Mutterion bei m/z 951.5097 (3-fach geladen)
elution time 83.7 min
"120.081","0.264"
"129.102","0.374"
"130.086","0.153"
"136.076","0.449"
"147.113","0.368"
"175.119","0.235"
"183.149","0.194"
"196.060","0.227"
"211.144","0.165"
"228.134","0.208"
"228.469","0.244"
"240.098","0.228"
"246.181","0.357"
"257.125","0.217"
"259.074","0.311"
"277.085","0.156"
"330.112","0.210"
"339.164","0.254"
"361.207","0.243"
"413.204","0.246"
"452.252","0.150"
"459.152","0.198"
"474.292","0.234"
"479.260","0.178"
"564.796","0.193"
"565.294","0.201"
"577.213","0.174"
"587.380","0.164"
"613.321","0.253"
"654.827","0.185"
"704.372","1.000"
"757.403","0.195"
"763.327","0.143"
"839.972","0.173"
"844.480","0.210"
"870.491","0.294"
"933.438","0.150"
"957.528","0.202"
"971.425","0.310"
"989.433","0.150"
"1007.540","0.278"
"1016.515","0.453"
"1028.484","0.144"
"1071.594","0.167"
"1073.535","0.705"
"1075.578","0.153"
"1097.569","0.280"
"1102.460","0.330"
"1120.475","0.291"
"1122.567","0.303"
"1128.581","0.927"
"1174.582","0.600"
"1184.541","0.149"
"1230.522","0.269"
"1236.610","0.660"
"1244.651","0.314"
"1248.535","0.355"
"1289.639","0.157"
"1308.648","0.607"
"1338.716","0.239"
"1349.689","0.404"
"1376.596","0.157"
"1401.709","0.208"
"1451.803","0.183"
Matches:
1) IRMENILSGNPLLNLTGPSQPQANFK	secure, 99%
Molecular formula: C125H206N36O38S | Calculated mass: 2851.5014 Da | Precursor error: +2.0 ppm | Cleavages seen: 12 of 25 | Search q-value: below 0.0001 | Organism: Homo sapiens | Observed mass: 2851.507 Da
Labelled peaks: 147.113 y1, 479.260 y4, 704.372 y6, 1016.515 y9, 1073.535 y10, 1174.582 y11, 1401.709 y13, 757.403 b6, 870.491 b7, 1128.581 b10, 564.796 b10++, 613.321 b11++, 1338.716 b12, 1451.803 b13, 839.972 b15++, 129.102 y1-H2O, 130.086 y1-NH3, 257.125 b4-NH3++, 120.081 F immonium, 565.294 b10++ M+1
Likely also present: EM(+15.99)AEIRDQMQQQLNDYEQLLDVK (3+, m/z 951.78): 246.181 y2, 277.085 b2, 361.207 y3, 474.292 y4, 844.480 y7, 989.433 b8, 1007.540 y8, 1120.475 b9, 1122.567 y9, 1236.610 y10, 1248.535 b10, 1349.689 y11, 1376.596 b11

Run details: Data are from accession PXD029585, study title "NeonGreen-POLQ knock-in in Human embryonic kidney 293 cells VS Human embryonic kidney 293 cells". The material is from Homo sapiens. Pull-down of endogenously NeonGreen-tagged DNA polymerase theta (Polθ) from nuclear extracts of HEK-293T knock-in cells to identify its binding partners, compared with the same beads incubated in extracts of untagged parental HEK cells. The study addresses how Polθ repairs DNA double-strand breaks in mitosis and interacts with homologous recombination proteins; three independent experiments were analysed. The sample: strain: HEK-293T; material: nuclear extract; extract: mNeonGreen-Trap immunoprecipitation. Proteins were proteolysed with trypsin. Setup: Orbitrap Exploris 480, HCD.